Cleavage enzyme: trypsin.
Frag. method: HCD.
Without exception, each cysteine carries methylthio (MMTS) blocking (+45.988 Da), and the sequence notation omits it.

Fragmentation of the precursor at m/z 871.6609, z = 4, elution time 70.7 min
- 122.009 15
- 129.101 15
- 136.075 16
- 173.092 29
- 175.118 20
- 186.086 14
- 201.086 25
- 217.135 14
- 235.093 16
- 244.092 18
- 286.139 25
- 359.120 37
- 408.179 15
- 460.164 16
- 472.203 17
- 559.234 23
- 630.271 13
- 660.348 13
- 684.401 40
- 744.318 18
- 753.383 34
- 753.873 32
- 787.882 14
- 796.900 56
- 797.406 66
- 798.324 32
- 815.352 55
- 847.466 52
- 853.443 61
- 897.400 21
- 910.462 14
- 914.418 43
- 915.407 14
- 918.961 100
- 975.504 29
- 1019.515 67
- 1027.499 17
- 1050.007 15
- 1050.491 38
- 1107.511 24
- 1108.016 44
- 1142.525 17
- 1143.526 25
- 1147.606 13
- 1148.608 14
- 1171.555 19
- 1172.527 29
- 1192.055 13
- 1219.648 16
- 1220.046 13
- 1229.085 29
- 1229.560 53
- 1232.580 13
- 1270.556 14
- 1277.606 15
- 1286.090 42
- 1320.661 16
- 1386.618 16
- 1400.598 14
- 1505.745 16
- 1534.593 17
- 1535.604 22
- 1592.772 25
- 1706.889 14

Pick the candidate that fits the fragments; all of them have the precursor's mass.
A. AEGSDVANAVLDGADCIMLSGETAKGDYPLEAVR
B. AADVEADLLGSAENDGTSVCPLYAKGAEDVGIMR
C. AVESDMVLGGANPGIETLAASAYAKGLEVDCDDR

A; AEGSDVANAVLDGADCIMLSGETAKGDYPLEAVR. Matches (b and y ions) = 27 for A, 1 for B and 1 for C.

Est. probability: 99%
Assignments:
mz,ion
918.961,y17++
1019.515,y9
797.406,y15++ isotope
853.443,y16++
796.900,y15++
815.352,b9
847.466,y7
1108.016,y20++ isotope
914.418,b10
684.401,y6
359.120,DGAD internal
753.383,y14++
798.324,b9-NH3
173.092,a2
975.504,y18++
1592.772,y15
201.086,b2
286.139,DVA internal
1107.511,y20++
559.234,b6
1535.604,b16 isotope
897.400,b10-NH3
175.118,y1
1171.555,y22++
744.318,b8
244.092,DGA internal
1534.593,b16
1027.499,b11
1142.525,b12
1505.745,y14
136.075,Y immonium
460.164,b5
1050.007,y19++
787.882,y15-H2O++
910.462,y17-NH3++
186.086,AN internal
1400.598,b28++
1148.608,y10 isotope
1220.046,y23-H2O++
660.348,y12++
630.271,b7
1147.606,y10